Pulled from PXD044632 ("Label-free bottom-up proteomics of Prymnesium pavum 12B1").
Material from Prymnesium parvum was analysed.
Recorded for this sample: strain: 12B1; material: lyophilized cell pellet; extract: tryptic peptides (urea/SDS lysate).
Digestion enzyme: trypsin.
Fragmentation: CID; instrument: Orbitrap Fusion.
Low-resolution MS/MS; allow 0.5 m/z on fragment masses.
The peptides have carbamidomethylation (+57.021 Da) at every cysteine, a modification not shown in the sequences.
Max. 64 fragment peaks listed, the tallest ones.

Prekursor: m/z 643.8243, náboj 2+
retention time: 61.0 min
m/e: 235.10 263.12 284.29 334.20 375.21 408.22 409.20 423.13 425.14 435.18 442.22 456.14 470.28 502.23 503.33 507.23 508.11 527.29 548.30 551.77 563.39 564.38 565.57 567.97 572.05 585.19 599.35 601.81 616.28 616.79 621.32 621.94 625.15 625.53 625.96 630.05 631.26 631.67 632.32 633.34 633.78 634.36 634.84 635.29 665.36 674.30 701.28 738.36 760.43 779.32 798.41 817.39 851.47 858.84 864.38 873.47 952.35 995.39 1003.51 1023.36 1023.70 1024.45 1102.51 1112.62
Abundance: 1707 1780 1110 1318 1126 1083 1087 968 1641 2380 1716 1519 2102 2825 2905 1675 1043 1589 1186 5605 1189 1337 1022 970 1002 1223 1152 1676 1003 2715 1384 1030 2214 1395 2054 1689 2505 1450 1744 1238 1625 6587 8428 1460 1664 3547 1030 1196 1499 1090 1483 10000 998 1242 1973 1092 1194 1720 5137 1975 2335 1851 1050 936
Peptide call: LAVWGQEQEAR
Confidence: high
Mods: none
Molecular formula: C56H87N17O18
Precursor error: -5.8 ppm
Intensity explained: 38%
Cleavages seen: 8 of 10
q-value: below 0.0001
Source protein: Cilia- and flagella-associated protein 53 (AB1Y20_009099, A0AB34JZE6)
Residues: 350-360
Taxon: Prymnesium parvum
Precursor neutral mass: 1285.634 Da
Peaks accounted for: y7 817.39 | prec-H2O 2+ 634.84 | y9 2+ 551.77 | y8 1003.51 | y4 503.33 | y8 2+ 502.23 | b4 470.28 | y5 632.32 | a4 442.22 | b5 527.29 | y6 760.43 | y3 375.21 | b3 284.29 | y7 2+ 409.20 | y9 1102.51 | b10 1112.62